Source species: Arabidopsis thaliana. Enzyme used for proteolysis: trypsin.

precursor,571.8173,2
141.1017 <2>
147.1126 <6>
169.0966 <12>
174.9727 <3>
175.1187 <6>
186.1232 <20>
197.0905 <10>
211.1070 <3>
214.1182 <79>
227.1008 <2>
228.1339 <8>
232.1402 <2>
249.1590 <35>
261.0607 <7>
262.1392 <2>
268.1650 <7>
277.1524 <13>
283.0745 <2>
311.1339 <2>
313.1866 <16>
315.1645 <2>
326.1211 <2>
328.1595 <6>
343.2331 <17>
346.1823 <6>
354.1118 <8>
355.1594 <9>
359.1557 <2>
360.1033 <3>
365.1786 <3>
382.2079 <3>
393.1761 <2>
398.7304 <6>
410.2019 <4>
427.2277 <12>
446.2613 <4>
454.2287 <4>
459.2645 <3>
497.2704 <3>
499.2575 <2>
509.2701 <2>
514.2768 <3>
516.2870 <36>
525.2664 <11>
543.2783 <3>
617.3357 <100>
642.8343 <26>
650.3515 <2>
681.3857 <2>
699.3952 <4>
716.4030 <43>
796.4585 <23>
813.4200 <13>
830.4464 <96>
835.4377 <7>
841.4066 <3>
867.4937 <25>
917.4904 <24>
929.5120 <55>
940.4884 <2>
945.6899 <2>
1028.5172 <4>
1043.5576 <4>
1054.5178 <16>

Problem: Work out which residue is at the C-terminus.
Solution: Arginine (R)

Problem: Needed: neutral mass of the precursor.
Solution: Take the m/z, subtract 1.00728, multiply what remains by 2, and you get 1141.620 Da.

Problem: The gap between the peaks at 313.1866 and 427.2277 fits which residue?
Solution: Taking the difference yields 114.0411, in agreement with asparagine (N), residue mass 114.0429.

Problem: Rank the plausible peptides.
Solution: VNVNVTGLNGR
Probability correct: 0.99

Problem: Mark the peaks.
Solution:
| m/z | ion |
|---|---|
| 175.1187 | y1 |
| 186.1232 | a2 |
| 197.0905 | b2-NH3 |
| 214.1182 | b2 |
| 228.1339 | internal LN |
| 232.1402 | y2 |
| 313.1866 | b3 |
| 315.1645 | internal NVT |
| 328.1595 | internal NVN |
| 346.1823 | y3 |
| 410.2019 | b4-NH3 |
| 427.2277 | b4 |
| 459.2645 | y4 |
| 499.2575 | y5-NH3 |
| 509.2701 | b5-NH3 |
| 516.2870 | y5 |
| 617.3357 | y6 |
| 716.4030 | y7 |
| 813.4200 | y8-NH3 |
| 830.4464 | y8 |
| 929.5120 | y9 |
| 1043.5576 | y10 |

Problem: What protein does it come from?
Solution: THO complex subunit 4D (ALY4, Q6NQ72), residues 182 to 192; number of other genes with the same peptide: 2.

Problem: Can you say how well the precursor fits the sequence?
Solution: Calculated m/z: 571.8175; error: -0.3 ppm.

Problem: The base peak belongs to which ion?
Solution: You are looking at y6 at m/z 617.3357, which corresponds to the last 6 residues (TGLNGR), charge 1+.

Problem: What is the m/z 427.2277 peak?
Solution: The peak at m/z 427.2277 comes from b4, that is, the first 4 residues (VNVN), charge 1+.